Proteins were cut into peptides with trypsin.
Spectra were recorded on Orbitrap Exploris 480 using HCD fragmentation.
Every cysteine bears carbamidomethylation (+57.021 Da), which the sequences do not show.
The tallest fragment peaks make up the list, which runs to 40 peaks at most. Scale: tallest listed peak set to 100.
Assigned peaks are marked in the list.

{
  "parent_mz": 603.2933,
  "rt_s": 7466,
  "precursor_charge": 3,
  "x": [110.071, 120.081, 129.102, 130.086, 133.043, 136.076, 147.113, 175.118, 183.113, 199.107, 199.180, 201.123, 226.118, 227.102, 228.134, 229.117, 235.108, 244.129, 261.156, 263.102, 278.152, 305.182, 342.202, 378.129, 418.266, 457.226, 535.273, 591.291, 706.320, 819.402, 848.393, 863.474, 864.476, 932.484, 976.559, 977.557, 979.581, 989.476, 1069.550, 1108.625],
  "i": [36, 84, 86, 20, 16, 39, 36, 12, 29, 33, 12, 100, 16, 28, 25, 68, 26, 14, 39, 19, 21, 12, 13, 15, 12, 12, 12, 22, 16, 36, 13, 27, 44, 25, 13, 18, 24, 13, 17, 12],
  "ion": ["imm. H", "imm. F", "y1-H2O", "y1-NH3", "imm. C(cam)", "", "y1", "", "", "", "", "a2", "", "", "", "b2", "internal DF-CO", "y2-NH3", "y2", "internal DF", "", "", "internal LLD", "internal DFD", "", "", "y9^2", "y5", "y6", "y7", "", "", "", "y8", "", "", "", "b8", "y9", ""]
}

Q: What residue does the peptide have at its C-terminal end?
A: The residue is lysine (K).

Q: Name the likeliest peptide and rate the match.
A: IDFDFTHLLDACVNK
Estimated confidence: 99%

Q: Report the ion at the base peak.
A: The annotation at m/z 201.123 is a2, which stands for the first 2 residues (ID), charge 1+, minus CO.

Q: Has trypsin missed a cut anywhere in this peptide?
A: Zero missed sites.